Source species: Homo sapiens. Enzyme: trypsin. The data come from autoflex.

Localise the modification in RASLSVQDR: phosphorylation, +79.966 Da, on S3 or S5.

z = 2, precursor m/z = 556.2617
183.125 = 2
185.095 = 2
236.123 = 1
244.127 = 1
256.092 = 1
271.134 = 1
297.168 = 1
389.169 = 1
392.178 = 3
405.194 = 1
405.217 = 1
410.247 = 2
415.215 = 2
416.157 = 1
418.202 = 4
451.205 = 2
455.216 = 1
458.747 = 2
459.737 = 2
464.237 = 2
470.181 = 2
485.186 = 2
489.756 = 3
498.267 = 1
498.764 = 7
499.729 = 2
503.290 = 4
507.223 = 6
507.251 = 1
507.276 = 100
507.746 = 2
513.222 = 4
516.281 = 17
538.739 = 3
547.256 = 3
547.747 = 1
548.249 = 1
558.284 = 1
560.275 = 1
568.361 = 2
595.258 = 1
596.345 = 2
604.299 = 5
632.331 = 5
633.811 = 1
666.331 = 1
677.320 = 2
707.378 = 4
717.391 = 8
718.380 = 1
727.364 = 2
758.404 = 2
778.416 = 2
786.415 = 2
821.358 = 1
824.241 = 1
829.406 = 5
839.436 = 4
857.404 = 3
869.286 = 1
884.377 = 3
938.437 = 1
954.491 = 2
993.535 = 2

S3 is the site: RAS[Phospho]LSVQDR. y5 at 604.299 and y6 at 717.391 can be explained by S3 but not by S5.

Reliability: 99%
Fragment ions: b3-H3PO4 = 297.17, b4-H3PO4 = 410.25, y3 = 418.20, parent-H3PO4++ = 507.28, parent-H2O++ = 547.26, parent-NH3++ = 547.75, parent-NH3++ isotope = 548.25, b5 = 595.26, b6-H3PO4 = 596.35, y5 = 604.30, y6 = 717.39, y7-H3PO4 = 786.42, b8-H3PO4 = 839.44, y7 = 884.38